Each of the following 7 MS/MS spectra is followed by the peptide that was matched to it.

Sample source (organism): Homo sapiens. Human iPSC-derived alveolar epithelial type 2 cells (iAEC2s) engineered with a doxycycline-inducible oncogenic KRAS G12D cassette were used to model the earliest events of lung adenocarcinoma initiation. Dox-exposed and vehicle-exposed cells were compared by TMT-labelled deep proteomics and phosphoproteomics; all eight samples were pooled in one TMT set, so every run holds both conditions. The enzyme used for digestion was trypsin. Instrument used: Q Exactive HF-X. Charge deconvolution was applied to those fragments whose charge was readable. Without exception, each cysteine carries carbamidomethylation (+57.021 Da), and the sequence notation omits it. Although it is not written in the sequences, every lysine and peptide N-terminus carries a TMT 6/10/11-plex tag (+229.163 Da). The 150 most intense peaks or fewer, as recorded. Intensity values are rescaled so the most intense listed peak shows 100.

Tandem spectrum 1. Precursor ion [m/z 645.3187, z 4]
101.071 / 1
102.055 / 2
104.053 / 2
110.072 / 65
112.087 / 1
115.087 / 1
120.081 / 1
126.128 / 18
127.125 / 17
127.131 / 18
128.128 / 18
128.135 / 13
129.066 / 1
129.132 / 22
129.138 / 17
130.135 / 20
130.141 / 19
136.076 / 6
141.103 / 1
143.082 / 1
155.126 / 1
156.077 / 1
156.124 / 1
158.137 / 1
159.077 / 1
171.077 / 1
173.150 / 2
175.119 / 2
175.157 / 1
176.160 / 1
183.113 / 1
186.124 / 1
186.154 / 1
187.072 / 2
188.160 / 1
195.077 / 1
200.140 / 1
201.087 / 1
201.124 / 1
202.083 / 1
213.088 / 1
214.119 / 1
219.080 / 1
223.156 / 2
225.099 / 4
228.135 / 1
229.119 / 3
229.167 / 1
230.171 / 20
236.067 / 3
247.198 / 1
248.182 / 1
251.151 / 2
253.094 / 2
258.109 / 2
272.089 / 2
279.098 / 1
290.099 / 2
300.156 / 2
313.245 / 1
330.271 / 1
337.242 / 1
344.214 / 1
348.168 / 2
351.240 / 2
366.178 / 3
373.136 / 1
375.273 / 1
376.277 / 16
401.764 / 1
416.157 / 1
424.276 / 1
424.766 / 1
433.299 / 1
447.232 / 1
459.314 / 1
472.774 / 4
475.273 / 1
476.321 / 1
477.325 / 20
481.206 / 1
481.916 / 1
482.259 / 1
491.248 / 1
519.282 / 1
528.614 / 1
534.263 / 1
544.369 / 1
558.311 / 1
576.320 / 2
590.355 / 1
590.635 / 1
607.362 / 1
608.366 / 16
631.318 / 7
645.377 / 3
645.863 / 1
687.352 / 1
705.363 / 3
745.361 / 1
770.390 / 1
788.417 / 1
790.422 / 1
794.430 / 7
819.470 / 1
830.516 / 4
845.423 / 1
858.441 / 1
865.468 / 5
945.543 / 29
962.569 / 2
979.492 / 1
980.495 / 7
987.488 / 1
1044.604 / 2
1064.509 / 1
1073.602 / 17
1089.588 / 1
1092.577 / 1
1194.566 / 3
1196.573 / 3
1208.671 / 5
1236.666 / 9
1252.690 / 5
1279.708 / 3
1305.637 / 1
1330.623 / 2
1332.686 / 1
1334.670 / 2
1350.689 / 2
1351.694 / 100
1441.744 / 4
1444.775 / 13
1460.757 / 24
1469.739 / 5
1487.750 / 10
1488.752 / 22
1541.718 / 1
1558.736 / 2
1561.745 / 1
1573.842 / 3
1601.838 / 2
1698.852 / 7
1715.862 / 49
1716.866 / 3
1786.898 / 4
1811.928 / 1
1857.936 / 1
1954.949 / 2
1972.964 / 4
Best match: STGTETGSNINVNSELNPSTGNR (0.90)
Calculated monoisotopic mass: 2577.2470 Da; Protein's organism: Homo sapiens
Annotation: immonium E = 102.055; immonium R-NH3 = 112.087; tag reporter = 126.128; tag reporter = 127.125; tag reporter = 127.131; tag reporter = 128.128; tag reporter = 128.135; tag reporter = 129.132; tag reporter = 129.138; tag reporter = 130.135; tag reporter = 130.141; y1+ = 175.119; intact tag = 230.171; y4+ = 447.232; b3+ = 475.273; y5+ = 534.263; b4-H2O+ = 558.311; b4+ = 576.320; y6+ = 631.318; b5-H2O+ = 687.352; b5+ = 705.363; y7+ = 745.361; b7-H2O+ = 845.423; y8+ = 858.441; y9+ = 987.488; b9+ = 1064.509

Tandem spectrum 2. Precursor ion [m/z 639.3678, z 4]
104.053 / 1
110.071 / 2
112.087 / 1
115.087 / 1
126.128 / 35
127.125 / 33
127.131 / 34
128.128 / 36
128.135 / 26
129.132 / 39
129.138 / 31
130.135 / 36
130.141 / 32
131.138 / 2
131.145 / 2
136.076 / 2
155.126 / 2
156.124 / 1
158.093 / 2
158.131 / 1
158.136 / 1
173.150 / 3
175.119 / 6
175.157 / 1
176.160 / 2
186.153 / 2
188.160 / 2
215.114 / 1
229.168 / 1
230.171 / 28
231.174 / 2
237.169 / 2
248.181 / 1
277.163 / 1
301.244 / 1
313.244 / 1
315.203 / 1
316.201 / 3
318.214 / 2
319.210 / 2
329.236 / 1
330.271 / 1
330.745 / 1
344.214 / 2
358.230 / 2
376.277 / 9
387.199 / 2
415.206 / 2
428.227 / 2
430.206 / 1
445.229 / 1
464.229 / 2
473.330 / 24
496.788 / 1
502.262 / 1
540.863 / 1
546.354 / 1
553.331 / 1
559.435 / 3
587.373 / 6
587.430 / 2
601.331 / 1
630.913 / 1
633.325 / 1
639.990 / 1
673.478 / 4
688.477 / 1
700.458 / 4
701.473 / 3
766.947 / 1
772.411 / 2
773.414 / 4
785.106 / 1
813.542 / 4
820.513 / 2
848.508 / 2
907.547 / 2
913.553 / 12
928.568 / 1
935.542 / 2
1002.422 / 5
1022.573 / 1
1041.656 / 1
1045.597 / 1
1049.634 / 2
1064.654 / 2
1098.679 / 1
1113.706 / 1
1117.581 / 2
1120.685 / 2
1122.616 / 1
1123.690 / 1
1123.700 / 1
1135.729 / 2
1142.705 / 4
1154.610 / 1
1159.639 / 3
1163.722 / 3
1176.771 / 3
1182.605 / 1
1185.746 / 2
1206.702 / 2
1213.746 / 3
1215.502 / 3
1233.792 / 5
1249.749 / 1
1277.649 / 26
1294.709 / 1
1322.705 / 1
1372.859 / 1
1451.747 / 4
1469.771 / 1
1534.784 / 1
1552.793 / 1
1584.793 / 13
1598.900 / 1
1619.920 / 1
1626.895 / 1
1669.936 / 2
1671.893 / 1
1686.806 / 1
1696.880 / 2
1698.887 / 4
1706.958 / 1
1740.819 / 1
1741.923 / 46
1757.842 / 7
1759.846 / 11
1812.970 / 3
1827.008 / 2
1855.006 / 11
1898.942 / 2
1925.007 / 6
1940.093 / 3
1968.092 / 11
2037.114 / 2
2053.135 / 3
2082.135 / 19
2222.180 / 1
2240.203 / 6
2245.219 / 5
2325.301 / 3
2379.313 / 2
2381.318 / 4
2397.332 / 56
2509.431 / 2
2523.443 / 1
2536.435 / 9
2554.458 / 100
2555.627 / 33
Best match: KTCSSCSKDILNPK (0.99)
Calculated monoisotopic mass: 2553.4430 Da; Protein's organism: Homo sapiens
Annotation: tag reporter = 126.128; tag reporter = 127.125; tag reporter = 127.131; tag reporter = 128.128; tag reporter = 128.135; tag reporter = 129.132; tag reporter = 129.138; tag reporter = 130.135; tag reporter = 130.141; tag reporter = 131.138; tag reporter = 131.145; intact tag = 230.171; intact tag iso1 = 231.174; y2++ = 237.169; y1+ = 376.277; y2+ = 473.330; a1+ = 559.435; y3+ = 587.373; b1+ = 587.430; b2+ = 688.477; y4+ = 700.458; y9++ = 766.947; y5+ = 813.542; a3+ = 820.513; b3+ = 848.508; a4+ = 907.547; y6+ = 928.568; b4+ = 935.542; b5+ = 1022.573; a6+ = 1154.610; b6+ = 1182.605; y8+ = 1372.859; a8+ = 1598.900; y10+ = 1619.920; b8+ = 1626.895; y11+ = 1706.958; b9+ = 1741.923; a10+ = 1827.008; b10+ = 1855.006; a11+ = 1940.093; b11+ = 1968.092; b12+ = 2082.135; p+ = 2554.458

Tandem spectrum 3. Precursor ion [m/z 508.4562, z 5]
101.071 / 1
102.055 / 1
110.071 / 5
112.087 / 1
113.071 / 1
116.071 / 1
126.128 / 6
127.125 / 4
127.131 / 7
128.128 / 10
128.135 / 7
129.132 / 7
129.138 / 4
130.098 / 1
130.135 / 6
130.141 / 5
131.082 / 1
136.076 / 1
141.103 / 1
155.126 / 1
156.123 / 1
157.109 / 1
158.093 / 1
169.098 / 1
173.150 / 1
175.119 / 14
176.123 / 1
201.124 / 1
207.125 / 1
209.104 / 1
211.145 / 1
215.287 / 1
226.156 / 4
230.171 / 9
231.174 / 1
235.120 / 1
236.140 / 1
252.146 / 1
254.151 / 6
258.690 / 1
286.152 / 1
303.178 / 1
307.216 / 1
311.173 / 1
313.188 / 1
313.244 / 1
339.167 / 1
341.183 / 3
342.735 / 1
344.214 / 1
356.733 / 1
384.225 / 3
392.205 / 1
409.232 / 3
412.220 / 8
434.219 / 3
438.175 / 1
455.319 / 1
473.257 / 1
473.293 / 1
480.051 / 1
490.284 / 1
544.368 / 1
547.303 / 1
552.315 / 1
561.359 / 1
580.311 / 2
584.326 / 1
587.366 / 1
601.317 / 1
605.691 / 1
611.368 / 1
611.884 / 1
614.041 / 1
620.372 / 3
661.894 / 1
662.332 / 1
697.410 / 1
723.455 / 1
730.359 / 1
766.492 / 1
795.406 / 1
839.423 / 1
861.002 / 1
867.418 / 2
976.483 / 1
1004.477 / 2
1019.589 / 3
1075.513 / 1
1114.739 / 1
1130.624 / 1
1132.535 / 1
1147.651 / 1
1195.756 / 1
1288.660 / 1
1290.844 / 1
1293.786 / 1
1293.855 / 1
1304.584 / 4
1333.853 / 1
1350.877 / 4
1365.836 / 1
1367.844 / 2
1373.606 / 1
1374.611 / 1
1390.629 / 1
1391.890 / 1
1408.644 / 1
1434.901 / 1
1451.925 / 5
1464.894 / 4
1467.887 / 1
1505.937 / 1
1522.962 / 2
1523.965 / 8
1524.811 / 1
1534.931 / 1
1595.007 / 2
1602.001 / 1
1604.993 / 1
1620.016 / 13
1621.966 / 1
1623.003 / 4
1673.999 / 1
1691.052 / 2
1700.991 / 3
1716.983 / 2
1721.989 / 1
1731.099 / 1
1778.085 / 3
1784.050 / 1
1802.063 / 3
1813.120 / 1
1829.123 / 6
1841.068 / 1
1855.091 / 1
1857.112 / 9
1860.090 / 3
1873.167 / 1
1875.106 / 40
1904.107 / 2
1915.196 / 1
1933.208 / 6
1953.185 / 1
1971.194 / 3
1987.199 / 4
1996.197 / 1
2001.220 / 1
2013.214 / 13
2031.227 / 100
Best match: NEQEHHAGGDSQKDIMQR (0.90)
Calculated monoisotopic mass: 2537.2447 Da; Protein's organism: Homo sapiens
Annotation: immonium Q = 101.071; immonium E = 102.055; immonium H = 110.071; immonium R-NH3 = 112.087; tag reporter = 126.128; tag reporter = 127.125; tag reporter = 127.131; tag reporter = 128.128; tag reporter = 128.135; tag reporter = 129.132; tag reporter = 129.138; tag reporter = 130.135; tag reporter = 130.141; y1-H2O+ = 157.109; y1-NH3+ = 158.093; y1+ = 175.119; y1+ iso1 = 176.123; intact tag = 230.171; intact tag iso1 = 231.174; y2-NH3+ = 286.152; y2+ = 303.178; b1+ = 344.214; y3+ = 434.219; b2+ = 473.257; y4+ = 547.303; b3+ = 601.317; y5+ = 662.332; b4+ = 730.359; a5+ = 839.423; b5+ = 867.418; a6+ = 976.483; b6+ = 1004.477; y6+ = 1019.589; b7+ = 1075.513; y7-NH3+ = 1130.624; b8+ = 1132.535; y7+ = 1147.651; b10+ = 1304.584; b11-H2O+ = 1373.606; b11-H2O+ iso1 = 1374.611

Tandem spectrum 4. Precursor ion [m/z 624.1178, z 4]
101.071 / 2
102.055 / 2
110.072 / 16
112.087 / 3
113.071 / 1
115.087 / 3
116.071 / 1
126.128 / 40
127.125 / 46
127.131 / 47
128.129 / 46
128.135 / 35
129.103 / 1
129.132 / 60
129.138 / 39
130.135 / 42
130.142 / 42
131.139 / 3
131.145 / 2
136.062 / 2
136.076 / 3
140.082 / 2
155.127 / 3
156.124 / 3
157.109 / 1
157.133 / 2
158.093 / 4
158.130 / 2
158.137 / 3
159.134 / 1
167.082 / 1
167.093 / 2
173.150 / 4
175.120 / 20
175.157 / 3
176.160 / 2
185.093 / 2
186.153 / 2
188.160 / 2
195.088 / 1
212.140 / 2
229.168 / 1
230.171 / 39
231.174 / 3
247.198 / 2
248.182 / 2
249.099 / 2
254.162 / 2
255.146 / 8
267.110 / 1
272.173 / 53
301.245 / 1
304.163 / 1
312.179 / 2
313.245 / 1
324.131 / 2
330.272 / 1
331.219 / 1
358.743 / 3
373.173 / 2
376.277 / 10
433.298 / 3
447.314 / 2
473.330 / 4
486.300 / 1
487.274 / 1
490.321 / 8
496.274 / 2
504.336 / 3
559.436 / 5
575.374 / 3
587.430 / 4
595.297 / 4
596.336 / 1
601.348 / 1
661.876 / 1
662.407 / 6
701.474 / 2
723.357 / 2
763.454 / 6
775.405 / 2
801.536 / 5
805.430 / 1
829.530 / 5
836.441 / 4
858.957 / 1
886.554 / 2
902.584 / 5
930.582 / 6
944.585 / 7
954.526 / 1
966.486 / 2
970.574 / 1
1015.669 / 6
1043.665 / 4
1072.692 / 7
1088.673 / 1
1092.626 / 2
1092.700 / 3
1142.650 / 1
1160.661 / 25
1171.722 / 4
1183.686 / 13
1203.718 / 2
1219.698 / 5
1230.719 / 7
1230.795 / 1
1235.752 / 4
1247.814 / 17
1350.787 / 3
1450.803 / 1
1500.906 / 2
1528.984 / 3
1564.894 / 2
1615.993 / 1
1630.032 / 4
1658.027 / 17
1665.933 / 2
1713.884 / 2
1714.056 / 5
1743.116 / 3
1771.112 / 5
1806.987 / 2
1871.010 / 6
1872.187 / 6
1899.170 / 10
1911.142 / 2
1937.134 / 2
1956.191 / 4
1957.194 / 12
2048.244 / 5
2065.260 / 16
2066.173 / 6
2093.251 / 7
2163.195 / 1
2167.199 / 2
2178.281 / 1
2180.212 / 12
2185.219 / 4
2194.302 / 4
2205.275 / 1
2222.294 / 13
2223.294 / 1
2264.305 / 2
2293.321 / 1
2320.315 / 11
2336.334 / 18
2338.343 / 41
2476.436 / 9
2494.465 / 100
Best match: KNQTLQKEIQGHEPR (0.99)
Calculated monoisotopic mass: 2492.4432 Da; Protein's organism: Homo sapiens
Annotation: immonium Q = 101.071; immonium E = 102.055; immonium H = 110.072; immonium R-NH3 = 112.087; tag reporter = 126.128; tag reporter = 127.125; tag reporter = 127.131; tag reporter = 128.129; tag reporter = 128.135; tag reporter = 129.132; tag reporter = 129.138; tag reporter = 130.135; tag reporter = 130.142; tag reporter = 131.139; tag reporter = 131.145; y1-H2O+ = 157.109; y1-NH3+ = 158.093; y1+ = 175.120; intact tag = 230.171; intact tag iso1 = 231.174; y2-H2O+ = 254.162; y2-NH3+ = 255.146; y2+ = 272.173; GHE internal = 324.131; a1+ = 559.436; b1+ = 587.430; y5+ = 595.297; y9++ = 661.876; b2+ = 701.474; y6+ = 723.357; a3+ = 801.536; b3+ = 829.530; y7+ = 836.441; a4+ = 902.584; b4+ = 930.582; a5+ = 1015.669; b5+ = 1043.665; b6+ = 1171.722; y10+ = 1450.803; b7+ = 1528.984; a8+ = 1630.032; b8+ = 1658.027; a9+ = 1743.116; b9+ = 1771.112; b10+ = 1899.170; b11+ = 1956.191; a12+ = 2065.260; b12+ = 2093.251; a13+ = 2194.302; b13-NH3+ = 2205.275; b13+ = 2222.294; b13+ iso1 = 2223.294

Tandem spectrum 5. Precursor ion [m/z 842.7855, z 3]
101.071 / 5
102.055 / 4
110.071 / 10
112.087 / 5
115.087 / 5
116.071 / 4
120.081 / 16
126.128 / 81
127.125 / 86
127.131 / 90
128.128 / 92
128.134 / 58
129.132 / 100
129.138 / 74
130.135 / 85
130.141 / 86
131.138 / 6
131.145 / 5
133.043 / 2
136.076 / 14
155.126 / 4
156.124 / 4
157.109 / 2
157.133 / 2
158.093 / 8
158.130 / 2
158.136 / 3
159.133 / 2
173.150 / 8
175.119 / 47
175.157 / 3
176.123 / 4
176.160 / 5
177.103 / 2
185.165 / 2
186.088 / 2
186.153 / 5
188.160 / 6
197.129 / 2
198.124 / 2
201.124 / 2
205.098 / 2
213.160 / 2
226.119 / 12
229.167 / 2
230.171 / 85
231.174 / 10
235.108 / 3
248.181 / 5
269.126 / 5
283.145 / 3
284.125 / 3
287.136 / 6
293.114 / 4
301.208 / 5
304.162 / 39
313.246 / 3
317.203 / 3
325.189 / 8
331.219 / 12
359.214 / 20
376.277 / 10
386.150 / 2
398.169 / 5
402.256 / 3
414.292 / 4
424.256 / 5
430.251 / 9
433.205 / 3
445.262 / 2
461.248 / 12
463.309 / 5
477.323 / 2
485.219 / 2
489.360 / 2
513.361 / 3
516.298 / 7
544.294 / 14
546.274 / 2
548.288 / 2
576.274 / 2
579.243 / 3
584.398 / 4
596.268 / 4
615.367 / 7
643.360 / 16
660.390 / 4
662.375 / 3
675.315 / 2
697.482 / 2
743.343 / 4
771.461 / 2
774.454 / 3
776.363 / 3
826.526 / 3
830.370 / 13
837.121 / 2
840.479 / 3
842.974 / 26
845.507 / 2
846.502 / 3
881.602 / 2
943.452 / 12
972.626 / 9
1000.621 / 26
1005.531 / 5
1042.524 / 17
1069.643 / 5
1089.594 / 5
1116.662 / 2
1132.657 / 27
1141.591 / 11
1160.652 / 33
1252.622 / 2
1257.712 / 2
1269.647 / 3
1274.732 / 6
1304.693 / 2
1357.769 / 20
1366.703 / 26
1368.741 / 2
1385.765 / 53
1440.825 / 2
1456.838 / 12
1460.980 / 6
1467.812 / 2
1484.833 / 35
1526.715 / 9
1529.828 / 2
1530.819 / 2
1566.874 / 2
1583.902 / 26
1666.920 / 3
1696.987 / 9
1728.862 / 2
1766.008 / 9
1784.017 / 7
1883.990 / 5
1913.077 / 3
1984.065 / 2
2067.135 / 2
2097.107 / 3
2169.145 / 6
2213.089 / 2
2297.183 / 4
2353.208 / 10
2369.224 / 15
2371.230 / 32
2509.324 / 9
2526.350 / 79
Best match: EANVKCPQVVISFYEER (0.99)
Calculated monoisotopic mass: 2525.3354 Da; Protein's organism: Homo sapiens
Annotation: immonium Q = 101.071; immonium E = 102.055; immonium R-NH3 = 112.087; immonium F = 120.081; tag reporter = 126.128; tag reporter = 127.125; tag reporter = 127.131; tag reporter = 128.128; tag reporter = 128.134; tag reporter = 129.132; tag reporter = 129.138; tag reporter = 130.135; tag reporter = 130.141; tag reporter = 131.138; tag reporter = 131.145; immonium C(cam) = 133.043; immonium Y = 136.076; y1-H2O+ = 157.109; y1-NH3+ = 158.093; y1+ = 175.119; y1+ iso1 = 176.123; VI-CO internal = 185.165; AN internal = 186.088; PQ-CO internal = 198.124; IS internal = 201.124; VI internal = 213.160; PQ internal = 226.119; intact tag = 230.171; intact tag iso1 = 231.174; SF internal = 235.108; y2-NH3+ = 287.136; YE internal = 293.114; y2+ = 304.162; PQV internal = 325.189; a1+ = 331.219; b1+ = 359.214; CPQ internal = 386.150; SFY internal = 398.169; a2+ = 402.256; PQVV internal = 424.256; b2+ = 430.251; y3+ = 433.205; CPQV internal = 485.219; a3+ = 516.298; b3+ = 544.294; y4-NH3+ = 579.243; y4+ = 596.268; a4+ = 615.367; b4+ = 643.360; y5+ = 743.343; y6+ = 830.370; b11-NH3++ = 840.479; y7+ = 943.452; a5+ = 972.626; b5+ = 1000.621; y8+ = 1042.524; a6+ = 1132.657; y9+ = 1141.591; b6+ = 1160.652; y10-NH3+ = 1252.622; b7+ = 1257.712; y10+ = 1269.647; a8+ = 1357.769; y11+ = 1366.703; b8-NH3+ = 1368.741; b8+ = 1385.765; a9+ = 1456.838; b9-NH3+ = 1467.812; b9+ = 1484.833; b10-NH3+ = 1566.874; b10+ = 1583.902; b11+ = 1696.987; b12-H2O+ = 1766.008; b12+ = 1784.017; y13+ = 1883.990; b13-H2O+ = 1913.077; y15+ = 2097.107; p+ = 2526.350

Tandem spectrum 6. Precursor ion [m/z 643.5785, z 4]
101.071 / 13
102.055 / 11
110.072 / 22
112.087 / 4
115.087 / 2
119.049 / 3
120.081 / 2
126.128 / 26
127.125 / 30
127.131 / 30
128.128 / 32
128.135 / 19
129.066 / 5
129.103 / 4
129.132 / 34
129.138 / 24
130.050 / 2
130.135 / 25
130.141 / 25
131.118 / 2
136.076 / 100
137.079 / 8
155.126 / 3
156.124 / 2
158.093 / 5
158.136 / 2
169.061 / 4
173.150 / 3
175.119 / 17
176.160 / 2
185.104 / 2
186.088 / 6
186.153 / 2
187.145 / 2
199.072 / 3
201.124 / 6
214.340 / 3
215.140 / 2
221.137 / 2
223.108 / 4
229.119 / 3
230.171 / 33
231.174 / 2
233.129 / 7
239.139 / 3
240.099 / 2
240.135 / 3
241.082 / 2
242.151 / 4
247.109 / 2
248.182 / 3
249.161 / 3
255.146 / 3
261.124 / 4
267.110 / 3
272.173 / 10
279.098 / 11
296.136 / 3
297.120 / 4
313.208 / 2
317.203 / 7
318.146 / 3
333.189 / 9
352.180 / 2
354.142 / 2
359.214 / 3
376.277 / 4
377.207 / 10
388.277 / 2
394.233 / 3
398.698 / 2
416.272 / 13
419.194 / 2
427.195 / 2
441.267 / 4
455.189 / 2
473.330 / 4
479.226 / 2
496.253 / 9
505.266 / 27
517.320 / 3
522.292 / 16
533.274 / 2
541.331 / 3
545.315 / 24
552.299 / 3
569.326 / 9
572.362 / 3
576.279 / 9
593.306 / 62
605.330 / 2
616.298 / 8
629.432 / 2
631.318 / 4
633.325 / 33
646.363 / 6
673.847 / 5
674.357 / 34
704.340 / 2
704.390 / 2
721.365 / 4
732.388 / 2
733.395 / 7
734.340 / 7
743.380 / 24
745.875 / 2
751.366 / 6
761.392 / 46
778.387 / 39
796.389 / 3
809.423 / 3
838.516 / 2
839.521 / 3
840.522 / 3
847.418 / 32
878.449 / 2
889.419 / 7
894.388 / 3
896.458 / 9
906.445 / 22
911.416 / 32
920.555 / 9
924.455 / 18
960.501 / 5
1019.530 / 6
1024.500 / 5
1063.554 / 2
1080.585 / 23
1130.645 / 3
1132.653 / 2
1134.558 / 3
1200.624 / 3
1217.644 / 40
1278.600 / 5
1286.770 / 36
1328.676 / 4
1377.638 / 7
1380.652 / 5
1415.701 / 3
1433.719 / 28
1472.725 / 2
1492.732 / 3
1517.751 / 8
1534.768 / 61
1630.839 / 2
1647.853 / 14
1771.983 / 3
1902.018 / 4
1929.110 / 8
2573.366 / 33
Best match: SVEESYITSEHCYQKPR (0.99)
Calculated monoisotopic mass: 2570.2841 Da; Protein's organism: Homo sapiens
Annotation: immonium Q = 101.071; immonium E = 102.055; immonium H = 110.072; immonium R-NH3 = 112.087; tag reporter = 126.128; tag reporter = 127.125; tag reporter = 127.131; tag reporter = 128.128; tag reporter = 128.135; tag reporter = 129.132; tag reporter = 129.138; tag reporter = 130.135; tag reporter = 130.141; immonium Y = 136.076; immonium Y iso1 = 137.079; y1-NH3+ = 158.093; y1+ = 175.119; IT-CO internal = 187.145; VE-CO internal = 201.124; IT internal = 215.140; VE internal = 229.119; intact tag = 230.171; intact tag iso1 = 231.174; y2-NH3+ = 255.146; EH internal = 267.110; y2+ = 272.173; b1+ = 317.203; SEH internal = 354.142; a2+ = 388.277; b2+ = 416.272; TSEH internal = 455.189; a3+ = 517.320; b3+ = 545.315; y3+ = 629.432; y13+++ = 633.325; a4+ = 646.363; y8++ = 673.847; b4+ = 674.357; a5+ = 733.395; b5-H2O+ = 743.380; b5+ = 761.392; CYQK internal = 809.423; a6+ = 896.458; b6-H2O+ = 906.445; y5+ = 920.555; b6+ = 924.455; b7-H2O+ = 1019.530; y6-NH3+ = 1063.554; y6+ = 1080.585; y7-NH3+ = 1200.624; y7+ = 1217.644; y8-H2O+ = 1328.676; y9-H2O+ = 1415.701; y9+ = 1433.719; y10-NH3+ = 1517.751; y10+ = 1534.768; y11-NH3+ = 1630.839; y11+ = 1647.853

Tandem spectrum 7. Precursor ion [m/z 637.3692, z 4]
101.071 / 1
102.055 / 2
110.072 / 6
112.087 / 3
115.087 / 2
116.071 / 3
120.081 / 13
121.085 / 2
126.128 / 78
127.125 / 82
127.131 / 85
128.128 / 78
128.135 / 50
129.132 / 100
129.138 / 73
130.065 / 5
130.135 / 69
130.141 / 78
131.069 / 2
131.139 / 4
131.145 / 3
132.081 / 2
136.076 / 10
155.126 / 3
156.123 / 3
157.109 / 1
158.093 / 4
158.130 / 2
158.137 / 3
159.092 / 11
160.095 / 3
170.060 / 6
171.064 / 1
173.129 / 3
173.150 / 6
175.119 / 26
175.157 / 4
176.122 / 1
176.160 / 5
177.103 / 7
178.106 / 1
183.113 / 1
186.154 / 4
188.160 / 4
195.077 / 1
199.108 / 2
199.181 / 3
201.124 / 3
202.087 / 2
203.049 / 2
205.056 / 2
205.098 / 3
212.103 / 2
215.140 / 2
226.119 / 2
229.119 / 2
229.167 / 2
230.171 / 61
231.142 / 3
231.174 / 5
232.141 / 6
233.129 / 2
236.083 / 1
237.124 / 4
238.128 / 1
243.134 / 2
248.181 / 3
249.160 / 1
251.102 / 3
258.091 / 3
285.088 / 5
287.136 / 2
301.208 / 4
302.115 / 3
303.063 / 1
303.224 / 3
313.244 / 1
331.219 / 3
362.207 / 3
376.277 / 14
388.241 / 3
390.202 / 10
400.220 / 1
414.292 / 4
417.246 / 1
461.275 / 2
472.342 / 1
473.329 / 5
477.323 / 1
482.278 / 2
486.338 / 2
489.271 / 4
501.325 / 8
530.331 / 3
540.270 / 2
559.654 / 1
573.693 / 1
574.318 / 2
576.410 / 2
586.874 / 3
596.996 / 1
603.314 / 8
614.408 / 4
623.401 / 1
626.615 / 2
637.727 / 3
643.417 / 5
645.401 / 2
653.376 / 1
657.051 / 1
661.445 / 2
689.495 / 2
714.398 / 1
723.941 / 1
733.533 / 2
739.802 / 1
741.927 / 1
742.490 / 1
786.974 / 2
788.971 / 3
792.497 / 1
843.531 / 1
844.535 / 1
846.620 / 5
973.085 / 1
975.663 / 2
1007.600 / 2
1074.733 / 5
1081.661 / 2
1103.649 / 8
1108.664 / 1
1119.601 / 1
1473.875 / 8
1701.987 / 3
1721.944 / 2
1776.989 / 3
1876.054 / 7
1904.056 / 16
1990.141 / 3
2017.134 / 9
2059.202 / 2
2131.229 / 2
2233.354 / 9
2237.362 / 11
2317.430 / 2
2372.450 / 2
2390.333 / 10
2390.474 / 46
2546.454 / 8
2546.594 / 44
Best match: CVNPETKRPYTVILIER (0.90)
Calculated monoisotopic mass: 2545.4456 Da; Protein's organism: Homo sapiens
Annotation: immonium E = 102.055; immonium R-NH3 = 112.087; tag reporter = 126.128; tag reporter = 127.125; tag reporter = 127.131; tag reporter = 128.128; tag reporter = 128.135; tag reporter = 129.132; tag reporter = 129.138; tag reporter = 130.135; tag reporter = 130.141; tag reporter = 131.139; tag reporter = 131.145; immonium Y = 136.076; y1-H2O+ = 157.109; y1-NH3+ = 158.093; y1+ = 175.119; y1+ iso1 = 176.122; intact tag = 230.171; intact tag iso1 = 231.174; y2-NH3+ = 287.136; a1+ = 362.207; b1+ = 390.202; y3-NH3+ = 400.220; y3+ = 417.246; a2+ = 461.275; b2+ = 489.271; y4+ = 530.331; b3+ = 603.314; y5+ = 643.417; y6+ = 742.490; y7+ = 843.531; y9+ = 1103.649; a12+ = 1876.054; b12+ = 1904.056; b13+ = 2017.134; p+ = 2546.454